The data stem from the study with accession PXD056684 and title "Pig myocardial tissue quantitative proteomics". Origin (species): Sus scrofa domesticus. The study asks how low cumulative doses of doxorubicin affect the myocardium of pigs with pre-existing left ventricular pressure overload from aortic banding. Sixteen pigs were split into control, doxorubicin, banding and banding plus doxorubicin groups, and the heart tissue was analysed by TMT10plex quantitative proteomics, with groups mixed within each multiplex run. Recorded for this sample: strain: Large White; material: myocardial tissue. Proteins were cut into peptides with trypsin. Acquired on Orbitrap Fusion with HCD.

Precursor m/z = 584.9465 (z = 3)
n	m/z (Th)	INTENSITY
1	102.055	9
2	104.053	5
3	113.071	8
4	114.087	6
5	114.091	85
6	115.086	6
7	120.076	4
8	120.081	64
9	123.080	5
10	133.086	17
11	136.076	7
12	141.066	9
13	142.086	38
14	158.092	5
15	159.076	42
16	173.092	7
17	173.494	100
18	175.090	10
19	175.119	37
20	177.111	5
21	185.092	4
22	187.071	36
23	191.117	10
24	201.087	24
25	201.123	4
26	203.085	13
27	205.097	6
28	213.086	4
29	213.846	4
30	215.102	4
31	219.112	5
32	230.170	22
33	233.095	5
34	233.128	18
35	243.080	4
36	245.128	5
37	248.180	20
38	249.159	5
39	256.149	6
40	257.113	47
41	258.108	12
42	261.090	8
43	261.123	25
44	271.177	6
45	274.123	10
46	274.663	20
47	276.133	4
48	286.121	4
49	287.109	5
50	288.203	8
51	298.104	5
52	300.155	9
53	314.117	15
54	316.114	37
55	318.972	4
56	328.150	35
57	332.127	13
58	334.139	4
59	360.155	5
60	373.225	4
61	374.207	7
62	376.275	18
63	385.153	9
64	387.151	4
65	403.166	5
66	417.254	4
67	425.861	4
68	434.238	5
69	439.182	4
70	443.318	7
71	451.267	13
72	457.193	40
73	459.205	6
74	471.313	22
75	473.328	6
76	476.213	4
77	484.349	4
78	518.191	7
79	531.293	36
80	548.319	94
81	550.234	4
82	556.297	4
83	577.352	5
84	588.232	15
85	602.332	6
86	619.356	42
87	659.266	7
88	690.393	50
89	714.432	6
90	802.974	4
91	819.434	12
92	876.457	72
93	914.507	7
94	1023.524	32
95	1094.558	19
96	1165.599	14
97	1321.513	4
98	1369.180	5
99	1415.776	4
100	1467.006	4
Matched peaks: 548.319 is y4, 114.091 is a1, 876.457 is y8, 120.081 is F immonium, 690.393 is y6, 257.113 is b2, 619.356 is y5, 159.076 is int DA-CO, 457.193 is b4, 142.086 is b1, 175.119 is y1, 316.114 is int DAE, 531.293 is y4-NH3, 187.071 is int DA, 328.150 is b3, 1023.524 is y9, 261.123 is int PY, 201.087 is int AE, 274.663 is y4++, 1094.558 is y10, 233.128 is int PY-CO, 588.232 is b5, 314.117 is int AEM-H2O, 1165.599 is y11, 203.085 is int MA, 451.267 is y3, 332.127 is int AEM, 819.434 is y7, 258.108 is int GEA, 175.090 is int MA-CO, 274.123 is int MAA, 191.117 is int AF-CO, 102.055 is E immonium, 300.155 is a3, 261.090 is int EM, 288.203 is y2, 374.207 is int PYL, 659.266 is b6, 173.092 is int AE-CO, 136.076 is Y immonium, 205.097 is int FG, 602.332 is y5-NH3, 271.177 is y2-NH3, 403.166 is int AEMA, 104.053 is M immonium, 434.238 is y3-NH3, 298.104 is int DAE-H2O, 158.092 is y1-NH3, 219.112 is int AF, 233.095 is int EM-CO, 334.139 is int FGE, 243.080 is int EM-H2O, 276.133 is int AFG, 439.182 is b4-H2O
Proposed sequence: [+42.0106]-VDAEMAAFGEAAPYLR [confident, 99%]
Modifications: acetylation on the N-terminus
Elemental formula: C78H117N19O25S
Precursor mass error: -0.7 ppm
Measured neutral mass: 1751.818 Da
Order taken from the database: none